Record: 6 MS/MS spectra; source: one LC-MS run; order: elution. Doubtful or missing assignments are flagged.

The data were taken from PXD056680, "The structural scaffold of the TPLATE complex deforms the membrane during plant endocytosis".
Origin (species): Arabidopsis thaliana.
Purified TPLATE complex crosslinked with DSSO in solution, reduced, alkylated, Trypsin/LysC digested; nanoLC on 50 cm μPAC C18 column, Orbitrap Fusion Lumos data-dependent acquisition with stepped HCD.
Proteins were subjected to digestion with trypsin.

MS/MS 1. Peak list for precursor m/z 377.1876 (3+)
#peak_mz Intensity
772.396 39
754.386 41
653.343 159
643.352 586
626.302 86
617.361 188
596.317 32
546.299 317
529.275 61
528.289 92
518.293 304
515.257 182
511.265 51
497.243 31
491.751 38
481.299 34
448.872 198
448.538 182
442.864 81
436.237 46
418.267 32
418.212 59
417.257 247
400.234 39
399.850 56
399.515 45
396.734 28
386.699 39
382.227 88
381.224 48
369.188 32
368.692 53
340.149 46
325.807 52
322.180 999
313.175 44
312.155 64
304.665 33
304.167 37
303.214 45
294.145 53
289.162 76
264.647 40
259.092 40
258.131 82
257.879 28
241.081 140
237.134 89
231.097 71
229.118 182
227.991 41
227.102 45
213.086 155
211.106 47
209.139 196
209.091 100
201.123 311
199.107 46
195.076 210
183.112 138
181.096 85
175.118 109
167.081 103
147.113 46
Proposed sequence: EEVEPENRK, near certain
Chemical formula: C46H76N14O19
Identified fragments: y1 (147.11), EP-CO internal (199.11), EV-CO internal (201.12), EP-H2O internal (209.09), EV-H2O internal (211.11), EP internal (227.10), EV internal (229.12), a2 (231.10), b2-H2O (241.08), b2 (259.09), y4-H2O++ (264.65), y2 (303.21), y5-H2O++ (313.18), y5++ (322.18), b3-H2O (340.15), y6++ (386.70), y3-NH3 (400.23), y3 (417.26), y7++ (436.24), y8-H2O++ (491.75), PENR internal (497.24), y4-H2O (528.29), y4-NH3 (529.28), y4 (546.30), y5 (643.35), y6-H2O (754.39), y6 (772.40)

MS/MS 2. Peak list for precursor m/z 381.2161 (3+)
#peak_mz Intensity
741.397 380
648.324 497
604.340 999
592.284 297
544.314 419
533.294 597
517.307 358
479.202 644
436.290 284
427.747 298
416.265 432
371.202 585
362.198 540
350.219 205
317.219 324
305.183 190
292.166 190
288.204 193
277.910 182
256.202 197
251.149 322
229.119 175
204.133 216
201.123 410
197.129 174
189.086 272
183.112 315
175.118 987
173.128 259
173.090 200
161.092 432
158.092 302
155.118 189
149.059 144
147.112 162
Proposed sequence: STVIHSTAVAR, near certain
Chemical formula: C48H84N16O16
Identified fragments: y1-NH3 (158.09), a2 (161.09), TA internal (173.09), TV-CO internal (173.13), y1 (175.12), TV-H2O internal (183.11), b2 (189.09), TV internal (201.12), IH internal (251.15), VIH internal (350.22), y7-H2O++ (362.20), y7++ (371.20), y4 (416.27), y8++ (427.75), y5 (517.31), y6 (604.34), y7 (741.40)

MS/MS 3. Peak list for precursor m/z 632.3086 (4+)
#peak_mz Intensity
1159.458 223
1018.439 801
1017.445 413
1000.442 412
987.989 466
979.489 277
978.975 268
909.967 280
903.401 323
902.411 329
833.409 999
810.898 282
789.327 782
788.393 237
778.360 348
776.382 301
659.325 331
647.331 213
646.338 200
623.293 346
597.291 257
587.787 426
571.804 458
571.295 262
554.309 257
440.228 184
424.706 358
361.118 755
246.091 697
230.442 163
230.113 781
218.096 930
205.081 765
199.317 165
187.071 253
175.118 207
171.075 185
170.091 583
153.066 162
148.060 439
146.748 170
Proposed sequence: unassigned

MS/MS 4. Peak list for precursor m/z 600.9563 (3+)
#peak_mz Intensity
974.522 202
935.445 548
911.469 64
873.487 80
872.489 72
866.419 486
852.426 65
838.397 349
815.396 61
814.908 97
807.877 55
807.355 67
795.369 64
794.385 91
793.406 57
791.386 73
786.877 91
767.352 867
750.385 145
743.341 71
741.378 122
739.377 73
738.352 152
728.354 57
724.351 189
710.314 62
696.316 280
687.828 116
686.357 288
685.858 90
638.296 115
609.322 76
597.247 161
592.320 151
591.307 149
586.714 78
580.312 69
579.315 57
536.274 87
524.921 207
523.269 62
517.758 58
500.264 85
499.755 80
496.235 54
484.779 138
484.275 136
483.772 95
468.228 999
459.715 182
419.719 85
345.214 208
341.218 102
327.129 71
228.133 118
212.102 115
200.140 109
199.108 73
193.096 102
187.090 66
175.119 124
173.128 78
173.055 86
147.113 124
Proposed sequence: AC(cam)VHEVAVPNDYTPTK, near certain
Chemical formula: C78H121N21O26S
Identified fragments: y1 (147.11), TP internal (199.11), PN internal (212.10), PND internal (327.13), y3 (345.21), y8-NH3++ (459.72), y8++ (468.23), y9++ (517.76), y5-H2O (591.31), b5 (597.25), y5 (609.32), b6 (696.32), y6 (724.35), b7 (767.35), y7 (838.40), b8 (866.42), y8 (935.45)

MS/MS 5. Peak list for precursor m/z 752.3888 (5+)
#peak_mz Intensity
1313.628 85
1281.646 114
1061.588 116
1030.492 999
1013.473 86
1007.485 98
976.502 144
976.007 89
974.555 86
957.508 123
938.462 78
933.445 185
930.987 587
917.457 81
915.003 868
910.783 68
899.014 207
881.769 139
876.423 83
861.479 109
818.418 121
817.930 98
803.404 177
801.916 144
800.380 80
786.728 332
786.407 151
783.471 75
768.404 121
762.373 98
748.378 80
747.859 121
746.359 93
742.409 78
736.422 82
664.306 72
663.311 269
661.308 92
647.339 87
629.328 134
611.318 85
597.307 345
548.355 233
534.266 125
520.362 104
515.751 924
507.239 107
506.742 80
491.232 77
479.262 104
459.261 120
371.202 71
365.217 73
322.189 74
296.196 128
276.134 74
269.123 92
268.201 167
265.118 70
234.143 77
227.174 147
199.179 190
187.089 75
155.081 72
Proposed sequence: unknown

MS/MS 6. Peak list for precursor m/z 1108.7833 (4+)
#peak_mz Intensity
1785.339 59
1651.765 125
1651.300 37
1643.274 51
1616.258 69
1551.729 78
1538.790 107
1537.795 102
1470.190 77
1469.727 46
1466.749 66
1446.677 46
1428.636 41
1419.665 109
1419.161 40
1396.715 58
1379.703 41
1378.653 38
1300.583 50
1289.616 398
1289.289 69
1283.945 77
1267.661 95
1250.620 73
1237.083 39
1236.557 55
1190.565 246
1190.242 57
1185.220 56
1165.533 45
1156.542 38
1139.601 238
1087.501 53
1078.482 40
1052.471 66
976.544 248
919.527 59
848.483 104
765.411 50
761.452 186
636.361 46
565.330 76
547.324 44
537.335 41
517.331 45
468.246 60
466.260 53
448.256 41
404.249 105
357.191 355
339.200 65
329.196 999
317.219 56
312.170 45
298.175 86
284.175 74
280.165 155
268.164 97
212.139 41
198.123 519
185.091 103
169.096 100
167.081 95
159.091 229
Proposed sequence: no confident match